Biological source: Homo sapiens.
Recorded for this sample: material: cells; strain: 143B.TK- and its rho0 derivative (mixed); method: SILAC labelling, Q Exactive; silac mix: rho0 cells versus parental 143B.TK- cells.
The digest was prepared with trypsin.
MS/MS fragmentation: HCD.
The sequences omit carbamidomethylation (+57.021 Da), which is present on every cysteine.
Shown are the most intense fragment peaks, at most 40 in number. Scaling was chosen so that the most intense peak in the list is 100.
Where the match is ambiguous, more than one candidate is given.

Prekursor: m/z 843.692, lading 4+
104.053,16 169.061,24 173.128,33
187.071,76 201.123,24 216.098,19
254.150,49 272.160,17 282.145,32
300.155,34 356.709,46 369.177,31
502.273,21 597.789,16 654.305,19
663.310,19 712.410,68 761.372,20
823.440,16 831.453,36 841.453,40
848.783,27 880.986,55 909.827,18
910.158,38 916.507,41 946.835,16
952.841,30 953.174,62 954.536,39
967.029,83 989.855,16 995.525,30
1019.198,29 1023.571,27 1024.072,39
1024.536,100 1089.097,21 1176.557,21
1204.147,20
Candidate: EGISQEALHTQMLTAVQEISHLIEPLANAAR with an M+1 precursor [highly likely, 90%]
PTMs: none | Theoretical neutral mass: 3369.7351 Da | Matched intensity: 89% | Protein match: Talin-1 (TLN1, Q9Y490) | Protein positions: 1691-1721 | Organism: Homo sapiens | Measured neutral mass: 3370.739 Da (M+1 peak)
Annotation:
y(28)+++: 1024.536
y(18)++: 967.029
b(2)+: 187.071
y(7)+: 712.410
y(26)+++ isotope: 953.174
y(16)++: 880.986
y(7)++: 356.709
y(17)++: 916.507
y(8)+: 841.453
y(19)++ isotope: 1024.072
y(9)+: 954.536
y(25)+++ isotope: 910.158
y(15)++: 831.453
b(3)+: 300.155
int(IS-CO): 173.128
b(3)-H2O+: 282.145
b(4)-H2O+: 369.177
y(27)+++: 995.525
y(26)+++: 952.841
y(19)++: 1023.571
int(IS): 201.123
b(2)-H2O+: 169.061
y(20)++: 1089.097
b(11)-H2O+: 1176.557
y(5)+: 502.273
b(14)-H2O++: 761.372
b(12)++: 663.310
b(12)-H2O++: 654.305
int(SQ): 216.098
y(25)+++: 909.827
a(3)+: 272.160
immonium M: 104.053
y(8)-H2O+: 823.440
b(11)++: 597.789